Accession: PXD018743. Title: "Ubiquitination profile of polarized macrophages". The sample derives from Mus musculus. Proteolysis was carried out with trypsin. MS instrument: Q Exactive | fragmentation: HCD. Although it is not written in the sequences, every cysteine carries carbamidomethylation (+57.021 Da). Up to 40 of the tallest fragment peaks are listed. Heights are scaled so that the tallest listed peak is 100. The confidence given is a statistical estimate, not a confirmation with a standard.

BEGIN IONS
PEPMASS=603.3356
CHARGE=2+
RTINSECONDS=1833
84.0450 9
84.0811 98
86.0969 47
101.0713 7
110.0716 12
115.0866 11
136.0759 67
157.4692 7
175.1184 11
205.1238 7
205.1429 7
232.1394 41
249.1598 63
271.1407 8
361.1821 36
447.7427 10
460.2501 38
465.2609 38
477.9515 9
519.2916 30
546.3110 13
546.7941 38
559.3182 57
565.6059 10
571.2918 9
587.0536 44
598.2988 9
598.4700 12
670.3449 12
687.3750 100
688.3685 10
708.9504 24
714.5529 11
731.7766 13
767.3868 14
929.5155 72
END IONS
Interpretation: LYK[GG]QVVEGR
Reliability: 99%
Modified residues: a diglycine remnant of ubiquitin on K3; Molecular formula: C53H88N16O16; Precursor error: +0.2 ppm; Cleavages seen: 8 of 8; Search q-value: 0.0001; Observed mass: 1204.657 Da
Assignments:
m/z 175.1184: y1
m/z 232.1394: y2
m/z 361.1821: y3
m/z 460.2501: y4
m/z 559.3182: y5
m/z 687.3750: y6
m/z 929.5155: y7
m/z 465.2609: y7(2+)
m/z 546.7941: y8(2+)
m/z 519.2916: b3
m/z 670.3449: y6-NH3
m/z 249.1598: a2
m/z 84.0450: Imm-E-H2O
m/z 86.0969: Imm-L/I
m/z 101.0713: Imm-Q
m/z 136.0759: Imm-Y